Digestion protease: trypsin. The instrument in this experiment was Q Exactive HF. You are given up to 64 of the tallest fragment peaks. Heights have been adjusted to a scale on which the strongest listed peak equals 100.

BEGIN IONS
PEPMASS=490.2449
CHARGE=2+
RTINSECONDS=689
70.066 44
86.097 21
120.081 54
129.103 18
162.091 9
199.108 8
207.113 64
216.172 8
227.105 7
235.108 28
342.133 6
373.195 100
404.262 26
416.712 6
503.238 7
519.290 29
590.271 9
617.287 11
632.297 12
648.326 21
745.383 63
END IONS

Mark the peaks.
y3 404.262; y4 519.290; y5 648.326; y6 745.383; y6^2 373.195; y7^2 416.712; b2 235.108; y1-H2O 129.103; a2 207.113; internal PE-CO 199.108; internal PE 227.105; imm P 70.066; imm F 120.081

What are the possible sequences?
FSPEN[+0.9840]TRK (secure, 99%)

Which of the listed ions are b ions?
b2.

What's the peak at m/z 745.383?
You are looking at y6 at m/z 745.383, which corresponds to the last 6 residues (PENTRK), charge 1+.

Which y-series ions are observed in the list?
y3, y4, y5, y6 and y7.